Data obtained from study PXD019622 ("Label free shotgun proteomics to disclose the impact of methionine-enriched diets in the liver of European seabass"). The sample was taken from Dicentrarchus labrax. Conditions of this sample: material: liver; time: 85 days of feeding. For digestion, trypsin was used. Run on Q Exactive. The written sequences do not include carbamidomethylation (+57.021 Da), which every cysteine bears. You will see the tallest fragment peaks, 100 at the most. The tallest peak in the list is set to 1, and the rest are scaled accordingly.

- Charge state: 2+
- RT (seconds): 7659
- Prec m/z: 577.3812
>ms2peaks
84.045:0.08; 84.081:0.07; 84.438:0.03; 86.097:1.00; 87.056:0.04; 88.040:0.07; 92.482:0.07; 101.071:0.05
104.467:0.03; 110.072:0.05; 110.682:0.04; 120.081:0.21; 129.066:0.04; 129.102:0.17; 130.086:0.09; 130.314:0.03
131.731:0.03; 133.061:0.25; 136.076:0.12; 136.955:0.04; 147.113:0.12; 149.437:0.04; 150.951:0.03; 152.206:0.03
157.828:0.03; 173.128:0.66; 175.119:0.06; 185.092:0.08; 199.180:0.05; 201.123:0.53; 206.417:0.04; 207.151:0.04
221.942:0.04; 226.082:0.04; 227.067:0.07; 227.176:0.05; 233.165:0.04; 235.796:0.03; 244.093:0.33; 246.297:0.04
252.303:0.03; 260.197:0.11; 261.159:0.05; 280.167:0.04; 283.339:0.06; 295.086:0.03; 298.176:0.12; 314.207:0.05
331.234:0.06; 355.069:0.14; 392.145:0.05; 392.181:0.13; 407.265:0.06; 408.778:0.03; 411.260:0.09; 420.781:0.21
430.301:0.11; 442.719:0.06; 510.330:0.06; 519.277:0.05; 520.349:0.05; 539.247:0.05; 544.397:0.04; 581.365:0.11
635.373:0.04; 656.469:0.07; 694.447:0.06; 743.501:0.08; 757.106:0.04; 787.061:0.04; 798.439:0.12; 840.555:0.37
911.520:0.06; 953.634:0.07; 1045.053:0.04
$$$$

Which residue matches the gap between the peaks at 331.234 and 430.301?
With a residue mass of 99.068, valine (V) matches the gap of 99.067.

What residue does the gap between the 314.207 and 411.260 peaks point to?
The gap equals 97.053 and corresponds to proline (P), which has a residue mass of 97.053.

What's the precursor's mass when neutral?
1152.748 Da, obtained as 2 × (m/z − 1.00728).

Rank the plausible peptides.
SIIPSLIVALK
Confidence: secure
Other candidates: none

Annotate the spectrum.
86.097: immonium L/I; 173.128: a(2); 201.123: b(2); 840.555: y(8); 420.781: y(8)(2+); 129.102: y(1)-H2O; 147.113: y(1); 298.176: internal IPS; 581.365: internal PSLIVA; 260.197: y(2); 430.301: y(4); 411.260: b(4); 130.086: y(1)-NH3; 743.501: y(7); 185.092: internal PS; 953.634: y(9); 84.081: immonium K-NH3; 656.469: y(6); 510.330: internal PSLIV; 331.234: y(3); 314.207: b(3); 199.180: internal II-CO; 227.176: internal II; 280.167: internal IPS-H2O

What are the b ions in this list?
b2, b3 and b4.